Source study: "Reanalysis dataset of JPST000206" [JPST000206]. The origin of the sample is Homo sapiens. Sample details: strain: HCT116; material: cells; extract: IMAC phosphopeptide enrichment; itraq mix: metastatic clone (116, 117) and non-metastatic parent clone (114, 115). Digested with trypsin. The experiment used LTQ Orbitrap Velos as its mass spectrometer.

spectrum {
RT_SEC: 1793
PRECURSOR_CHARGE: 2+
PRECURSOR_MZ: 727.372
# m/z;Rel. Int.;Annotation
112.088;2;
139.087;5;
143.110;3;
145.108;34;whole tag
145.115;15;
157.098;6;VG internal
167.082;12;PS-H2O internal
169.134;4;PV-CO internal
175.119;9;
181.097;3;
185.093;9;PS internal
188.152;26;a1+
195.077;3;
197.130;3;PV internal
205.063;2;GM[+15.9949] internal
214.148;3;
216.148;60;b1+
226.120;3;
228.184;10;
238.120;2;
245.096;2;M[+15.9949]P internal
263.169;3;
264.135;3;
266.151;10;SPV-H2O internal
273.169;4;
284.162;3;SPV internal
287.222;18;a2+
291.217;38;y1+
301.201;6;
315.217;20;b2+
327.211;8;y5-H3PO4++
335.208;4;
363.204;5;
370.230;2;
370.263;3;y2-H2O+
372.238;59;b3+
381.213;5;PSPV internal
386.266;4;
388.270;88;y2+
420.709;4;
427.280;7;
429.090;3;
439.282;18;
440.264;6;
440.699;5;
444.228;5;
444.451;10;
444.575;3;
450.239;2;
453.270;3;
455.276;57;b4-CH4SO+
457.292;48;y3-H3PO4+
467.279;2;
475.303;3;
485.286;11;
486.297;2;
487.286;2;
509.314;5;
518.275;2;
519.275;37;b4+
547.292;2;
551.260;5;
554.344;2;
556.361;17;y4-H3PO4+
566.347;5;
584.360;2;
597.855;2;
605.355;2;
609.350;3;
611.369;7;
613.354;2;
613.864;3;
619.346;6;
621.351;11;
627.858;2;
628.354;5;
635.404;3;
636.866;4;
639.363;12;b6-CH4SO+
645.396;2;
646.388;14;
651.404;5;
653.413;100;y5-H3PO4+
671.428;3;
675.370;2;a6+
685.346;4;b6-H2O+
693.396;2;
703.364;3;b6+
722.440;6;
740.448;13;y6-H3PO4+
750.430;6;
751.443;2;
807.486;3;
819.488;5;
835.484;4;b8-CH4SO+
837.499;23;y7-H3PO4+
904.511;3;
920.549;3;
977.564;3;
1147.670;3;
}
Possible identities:
  [+144.1021]-AVGM[+15.9949]PSPVS[+79.9663]PK[+144.1021] 99%
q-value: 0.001
From protein: AF4/FMR2 family member 4 (AFF4, Q9UHB7)
Organism: Homo sapiens
Order not fixed by the main ion series: P5-S6, P7-S9